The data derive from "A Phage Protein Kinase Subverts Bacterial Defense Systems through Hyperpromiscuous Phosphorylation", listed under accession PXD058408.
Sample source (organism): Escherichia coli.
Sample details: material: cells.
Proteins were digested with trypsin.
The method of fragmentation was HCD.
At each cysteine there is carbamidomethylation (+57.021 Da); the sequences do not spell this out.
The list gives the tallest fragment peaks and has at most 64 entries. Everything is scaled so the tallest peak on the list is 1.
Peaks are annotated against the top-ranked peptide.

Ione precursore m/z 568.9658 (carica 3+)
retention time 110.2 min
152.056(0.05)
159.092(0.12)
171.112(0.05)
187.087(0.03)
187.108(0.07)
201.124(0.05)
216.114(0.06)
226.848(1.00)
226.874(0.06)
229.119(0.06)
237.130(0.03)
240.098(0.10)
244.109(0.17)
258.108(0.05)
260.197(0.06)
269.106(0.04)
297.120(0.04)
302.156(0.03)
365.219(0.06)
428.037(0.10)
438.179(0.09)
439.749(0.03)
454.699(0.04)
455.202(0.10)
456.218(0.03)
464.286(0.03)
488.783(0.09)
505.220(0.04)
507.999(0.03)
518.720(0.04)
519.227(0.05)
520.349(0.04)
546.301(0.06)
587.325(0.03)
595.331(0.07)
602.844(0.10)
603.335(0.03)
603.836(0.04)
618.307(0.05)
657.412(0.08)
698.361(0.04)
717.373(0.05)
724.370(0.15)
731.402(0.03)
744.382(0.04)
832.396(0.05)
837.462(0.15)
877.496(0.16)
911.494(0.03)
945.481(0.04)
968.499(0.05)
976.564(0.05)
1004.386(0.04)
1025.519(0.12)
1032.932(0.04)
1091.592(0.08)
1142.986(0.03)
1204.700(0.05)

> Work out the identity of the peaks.
- imm(W), 159.092
- b2-H2O, 240.098
- b2, 258.108
- y2, 260.197
- b3-H2O, 297.120
- y8++, 488.783
- int(GYHF), 505.220
- y4, 520.349
- y9++, 546.301
- y10++, 602.844
- y5, 657.412
- y7, 877.496
- y8, 976.564
- y9, 1091.592

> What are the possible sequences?
EQGWLDVGYHFIIK - 99%

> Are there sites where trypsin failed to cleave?
It has none.